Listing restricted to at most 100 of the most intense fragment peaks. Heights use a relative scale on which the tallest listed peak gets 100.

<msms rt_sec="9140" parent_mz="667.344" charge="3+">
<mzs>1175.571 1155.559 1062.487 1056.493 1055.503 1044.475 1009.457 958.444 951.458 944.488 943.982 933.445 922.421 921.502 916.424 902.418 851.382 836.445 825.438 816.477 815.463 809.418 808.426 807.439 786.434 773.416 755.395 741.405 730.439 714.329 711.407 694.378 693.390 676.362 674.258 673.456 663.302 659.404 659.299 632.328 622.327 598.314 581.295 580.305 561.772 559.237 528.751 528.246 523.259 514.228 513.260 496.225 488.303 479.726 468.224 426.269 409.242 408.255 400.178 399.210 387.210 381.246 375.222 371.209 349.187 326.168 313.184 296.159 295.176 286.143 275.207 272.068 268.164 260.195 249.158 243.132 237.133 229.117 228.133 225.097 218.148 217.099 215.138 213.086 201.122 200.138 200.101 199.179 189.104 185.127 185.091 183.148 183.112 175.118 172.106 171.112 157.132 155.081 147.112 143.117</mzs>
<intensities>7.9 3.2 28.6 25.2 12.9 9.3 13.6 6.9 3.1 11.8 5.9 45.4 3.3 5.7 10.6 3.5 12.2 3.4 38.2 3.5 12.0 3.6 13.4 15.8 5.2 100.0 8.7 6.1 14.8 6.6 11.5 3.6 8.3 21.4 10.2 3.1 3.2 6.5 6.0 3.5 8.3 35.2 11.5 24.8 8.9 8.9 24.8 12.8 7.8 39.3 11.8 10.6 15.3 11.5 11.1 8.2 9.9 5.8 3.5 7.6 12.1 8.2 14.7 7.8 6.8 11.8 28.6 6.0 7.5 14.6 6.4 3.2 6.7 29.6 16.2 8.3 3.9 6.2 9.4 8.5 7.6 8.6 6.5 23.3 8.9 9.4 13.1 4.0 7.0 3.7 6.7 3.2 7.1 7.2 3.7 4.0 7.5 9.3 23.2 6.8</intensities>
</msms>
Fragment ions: 147.11 is y1+ +K; 260.20 is y2+ +L; 375.22 is y3+ +D; 488.30 is y4+ +L; 676.36 is y6+ +GM; 773.42 is y7+ +P; 387.21 is y7++; 933.45 is y8+ +C[+57.0215]; 1062.49 is y9+ +E; 1175.57 is y10+ +I; 200.10 is b2+ +QA; 313.18 is b3+ +I; 426.27 is b4+ +I; 598.31 is b6+ +GD; 825.44 is b8+ +IN; 916.42 is y8-NH3+; 1044.48 is y9-H2O+; 295.18 is b3-H2O+; 296.16 is b3-NH3+; 408.26 is b4-H2O+; 409.24 is b4-NH3+; 580.31 is b6-H2O+; 693.39 is b7-H2O+; 694.38 is b7-NH3+; 921.50 is b9-NH3+; 172.11 is a2+; 143.12 is int(IG-CO); 155.08 is int(PG); 157.13 is int(AI-CO); 171.11 is int(IG); 185.13 is int(AI); 200.14 is int(IN-CO); 201.12 is int(DI-CO); 215.14 is int(IE-CO); 228.13 is int(IN); 229.12 is int(DI); 243.13 is int(IE); 400.18 is int(GDIN); 514.23 is int(PGMLD)
Top candidate: QAIIGDINIEC[+57.0215]PGMLDLK 0.99
Share of listed intensity explained: 54%; Bond coverage: 13 of 17; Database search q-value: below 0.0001; Neutral mass: 1999.010 Da

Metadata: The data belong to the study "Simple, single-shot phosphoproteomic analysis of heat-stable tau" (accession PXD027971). The study's record names Macaca mulatta and Rattus norvegicus. Experimental condition: material: dorsolateral prefrontal cortex; time: 25.3 years of age; age group: aged; extract: heat-stable fraction, total lysate (unenriched). Digestion was done with trypsin. The mass spectrometer was Q Exactive.